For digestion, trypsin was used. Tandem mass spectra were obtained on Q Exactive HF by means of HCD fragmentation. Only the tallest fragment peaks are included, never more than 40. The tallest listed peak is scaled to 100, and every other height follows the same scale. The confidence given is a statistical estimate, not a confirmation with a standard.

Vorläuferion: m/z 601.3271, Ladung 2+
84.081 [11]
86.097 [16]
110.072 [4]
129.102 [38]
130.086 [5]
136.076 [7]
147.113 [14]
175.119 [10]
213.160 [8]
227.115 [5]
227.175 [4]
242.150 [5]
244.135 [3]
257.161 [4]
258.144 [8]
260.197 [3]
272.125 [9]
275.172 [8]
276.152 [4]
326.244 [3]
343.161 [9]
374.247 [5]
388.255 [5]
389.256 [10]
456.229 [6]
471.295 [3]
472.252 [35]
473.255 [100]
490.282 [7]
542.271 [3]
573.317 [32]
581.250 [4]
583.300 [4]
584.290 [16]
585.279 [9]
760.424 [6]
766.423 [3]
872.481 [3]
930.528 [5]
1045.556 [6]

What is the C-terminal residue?
Residue: lysine (K).

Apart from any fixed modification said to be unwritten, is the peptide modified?
Yes. Modification(s): carbamidomethylation on the N-terminus.

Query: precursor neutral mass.
In daltons, 1200.640, from (m/z − 1.00728) × 2.

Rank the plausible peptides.
[Carbamidomethyl]-VDAVKEENLK, 0.90

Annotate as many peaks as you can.
immonium K-NH3 = 84.08, immonium L/I = 86.10, a1 = 129.10, y1-NH3 = 130.09, y1 = 147.11, y2 = 260.20, b2 = 272.13, b3 = 343.16, y6 = 760.42, y8 = 930.53, y9 = 1045.56

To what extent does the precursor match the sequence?
Calculated m/z 601.3248 implies an error of +3.8 ppm.

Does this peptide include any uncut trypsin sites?
1: after K5.